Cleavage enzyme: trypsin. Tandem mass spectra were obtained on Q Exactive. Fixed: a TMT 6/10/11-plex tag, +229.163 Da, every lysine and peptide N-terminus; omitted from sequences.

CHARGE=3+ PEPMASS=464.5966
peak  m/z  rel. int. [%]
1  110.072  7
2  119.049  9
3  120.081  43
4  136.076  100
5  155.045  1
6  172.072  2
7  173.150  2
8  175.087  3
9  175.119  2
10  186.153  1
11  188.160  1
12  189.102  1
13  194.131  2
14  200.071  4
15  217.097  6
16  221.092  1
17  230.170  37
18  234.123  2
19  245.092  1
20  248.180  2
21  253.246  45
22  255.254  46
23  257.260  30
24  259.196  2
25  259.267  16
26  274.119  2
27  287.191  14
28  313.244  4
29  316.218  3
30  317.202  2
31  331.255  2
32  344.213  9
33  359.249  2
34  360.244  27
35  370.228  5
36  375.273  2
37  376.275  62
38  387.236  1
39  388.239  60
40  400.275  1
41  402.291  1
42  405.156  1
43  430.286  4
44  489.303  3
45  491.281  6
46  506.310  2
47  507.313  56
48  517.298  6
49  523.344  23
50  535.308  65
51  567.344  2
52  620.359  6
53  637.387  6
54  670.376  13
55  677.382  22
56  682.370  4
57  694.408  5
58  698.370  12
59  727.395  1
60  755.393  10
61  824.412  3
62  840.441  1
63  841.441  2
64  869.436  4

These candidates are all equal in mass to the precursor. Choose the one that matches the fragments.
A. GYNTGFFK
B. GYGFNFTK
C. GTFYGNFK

Answer: C (GTFYGNFK).

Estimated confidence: 99%
Peak identities:
- 376.275: y1
- 523.344: y2
- 637.387: y3
- 694.408: y4
- 287.191: b1
- 388.239: b2
- 535.308: b3
- 698.370: b4
- 755.393: b5
- 869.436: b6
- 359.249: y1-17
- 620.359: y3-17
- 677.382: y4-17
- 840.441: y5-17
- 370.228: b2-18
- 517.298: b3-18
- 259.196: a1
- 360.244: a2
- 507.313: a3
- 670.376: a4
- 727.395: a5
- 841.441: a6
- 172.072: int(GN)
- 221.092: int(YG)
- 120.081: immonium F
- 136.076: immonium Y
- 230.170: cleaved tag